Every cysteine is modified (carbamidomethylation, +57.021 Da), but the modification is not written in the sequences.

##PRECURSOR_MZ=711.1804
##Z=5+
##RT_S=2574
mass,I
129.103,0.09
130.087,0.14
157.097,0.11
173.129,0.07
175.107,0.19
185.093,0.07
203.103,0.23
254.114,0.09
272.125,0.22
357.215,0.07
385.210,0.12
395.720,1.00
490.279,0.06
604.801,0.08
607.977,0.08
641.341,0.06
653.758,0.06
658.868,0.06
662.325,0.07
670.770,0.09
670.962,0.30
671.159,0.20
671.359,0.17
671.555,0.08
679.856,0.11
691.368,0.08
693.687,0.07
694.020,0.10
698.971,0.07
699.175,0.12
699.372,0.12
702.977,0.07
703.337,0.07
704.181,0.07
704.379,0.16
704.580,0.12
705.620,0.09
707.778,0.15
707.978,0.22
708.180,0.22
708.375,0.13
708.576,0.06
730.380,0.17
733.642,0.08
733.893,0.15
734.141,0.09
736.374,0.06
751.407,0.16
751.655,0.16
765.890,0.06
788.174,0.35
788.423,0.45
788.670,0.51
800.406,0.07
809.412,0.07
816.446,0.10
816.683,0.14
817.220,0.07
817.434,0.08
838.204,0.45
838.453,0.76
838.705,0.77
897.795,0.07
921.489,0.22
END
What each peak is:
490.279,y4
395.720,y7++ +SGR
607.977,y17+++
693.687,y19+++ +KE
736.374,y20+++ +Q
203.103,b2 +TT
921.489,b25+++
185.093,b2-H2O
272.125,b3-H2O
385.210,b4-H2O
175.107,a2
707.778,precursor-NH3^5
694.020,y19+++ 13C
707.978,precursor-NH3^5 13C
708.180,precursor-NH3^5 13C2
708.375,precursor-NH3^5 13C3
Best hit: TTSIFALKEIQLQKEASLRSSSMPDSGRPAFR (60%); other (40%)

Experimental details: Sample from Homo sapiens. Frag. method: HCD.